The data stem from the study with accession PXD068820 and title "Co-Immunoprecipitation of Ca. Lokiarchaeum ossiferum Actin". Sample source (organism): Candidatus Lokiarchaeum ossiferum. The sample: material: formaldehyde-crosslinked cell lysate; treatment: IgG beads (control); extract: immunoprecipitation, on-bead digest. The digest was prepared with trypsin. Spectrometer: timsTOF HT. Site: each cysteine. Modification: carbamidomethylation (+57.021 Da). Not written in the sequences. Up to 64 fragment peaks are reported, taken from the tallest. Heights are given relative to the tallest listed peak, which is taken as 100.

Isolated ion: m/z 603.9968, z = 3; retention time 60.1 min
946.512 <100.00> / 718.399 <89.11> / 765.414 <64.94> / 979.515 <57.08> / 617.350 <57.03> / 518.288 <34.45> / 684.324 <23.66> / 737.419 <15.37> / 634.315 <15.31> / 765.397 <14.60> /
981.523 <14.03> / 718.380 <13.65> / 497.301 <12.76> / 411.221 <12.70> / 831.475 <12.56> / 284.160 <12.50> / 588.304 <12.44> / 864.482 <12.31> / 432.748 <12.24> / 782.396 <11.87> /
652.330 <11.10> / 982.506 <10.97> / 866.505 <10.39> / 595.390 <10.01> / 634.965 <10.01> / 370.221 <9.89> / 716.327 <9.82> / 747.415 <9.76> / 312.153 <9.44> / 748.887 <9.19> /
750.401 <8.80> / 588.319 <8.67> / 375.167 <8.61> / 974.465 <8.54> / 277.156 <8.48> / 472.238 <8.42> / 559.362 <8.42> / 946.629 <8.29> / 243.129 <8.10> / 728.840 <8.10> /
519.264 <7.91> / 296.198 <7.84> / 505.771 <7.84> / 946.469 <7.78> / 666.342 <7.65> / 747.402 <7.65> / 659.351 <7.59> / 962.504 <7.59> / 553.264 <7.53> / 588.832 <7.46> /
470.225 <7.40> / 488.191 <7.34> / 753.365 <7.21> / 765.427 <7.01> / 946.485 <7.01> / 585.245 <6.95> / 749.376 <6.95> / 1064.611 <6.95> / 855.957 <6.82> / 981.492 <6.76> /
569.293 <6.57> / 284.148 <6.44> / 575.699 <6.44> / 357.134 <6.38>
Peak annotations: 296.198 [b3]; 312.153 [int. VPD]; 470.225 [int. PDGSL]; 518.288 [y4]; 553.264 [int. PVPDGS]; 569.293 [int. PDGSLV]; 617.350 [y5]; 634.315 [b7-H2O]; 652.330 [b7]; 718.399 [y6]; 737.419 [a8]; 747.402 [b8-H2O]; 748.887 [y14-H2O++]; 749.376 [y14-NH3++]; 765.414 [b8]; 831.475 [y7]; 855.957 [y16++]; 864.482 [b9]; 946.512 [y8]; 979.515 [b10]
Peptide: VPVPDGSLVDLTVELEK
Estimated confidence: 0.99
PTMs: none | Formula: C81H136N18O28 | Calculated mass: 1808.9771 Da | Intensity explained: 56% | Bonds covered: 9 of 16 | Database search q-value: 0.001 | Source protein: glyceraldehyde-3-phosphate dehydrogenase (NAD(P)(+)) (phosphorylating) (NEF87_004364, A0ABY6HZS9) | Location: 236-252 | Measured neutral mass: 1808.969 Da | Residues whose order the peaks leave open: P2-V3, P4-S7, E14-K17